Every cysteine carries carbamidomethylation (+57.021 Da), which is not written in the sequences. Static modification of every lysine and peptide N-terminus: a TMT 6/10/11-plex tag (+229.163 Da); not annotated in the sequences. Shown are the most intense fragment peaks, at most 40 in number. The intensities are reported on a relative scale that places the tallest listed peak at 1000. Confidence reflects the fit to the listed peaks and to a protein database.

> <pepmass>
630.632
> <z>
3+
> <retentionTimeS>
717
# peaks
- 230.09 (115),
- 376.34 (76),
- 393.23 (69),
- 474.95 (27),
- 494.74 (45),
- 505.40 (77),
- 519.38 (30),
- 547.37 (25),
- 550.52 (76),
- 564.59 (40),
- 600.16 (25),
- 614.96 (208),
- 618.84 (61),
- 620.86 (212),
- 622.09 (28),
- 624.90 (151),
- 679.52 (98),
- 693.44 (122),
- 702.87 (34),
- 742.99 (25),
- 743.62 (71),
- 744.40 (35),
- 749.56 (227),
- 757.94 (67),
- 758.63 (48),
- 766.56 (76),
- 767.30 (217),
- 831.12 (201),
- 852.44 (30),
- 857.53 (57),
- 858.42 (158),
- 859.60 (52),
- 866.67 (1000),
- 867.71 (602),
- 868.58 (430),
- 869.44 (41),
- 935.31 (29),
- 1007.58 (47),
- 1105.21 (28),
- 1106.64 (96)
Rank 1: YSSSSGGSYEEEK, carrying a sodium ion in place of a proton (+21.982 Da) at an undetermined site
Reliability: uncertain, 40%
Competing matches: nothing close
Measured neutral mass: 1888.874 Da
Ions assigned:
376.34	y1
505.40	y2
474.95	y5^2+
618.84	y9^2+
749.56	y12^2+
693.44	b11^2+
757.94	b12^2+
767.30	y4-18
624.90	precursor-18^3+

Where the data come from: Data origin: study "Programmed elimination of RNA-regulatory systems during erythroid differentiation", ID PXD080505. The study covers Homo sapiens and Mus musculus. The sample: material: sorted blood reticulocytes; method: TMT multiplexed, SPS-MS3 with FAIMS; fraction: BPRP fraction 07. The protein sample was treated with trypsin for digestion. Fragmentation was carried out by CID. Fragment m/z values are accurate only to about 0.5.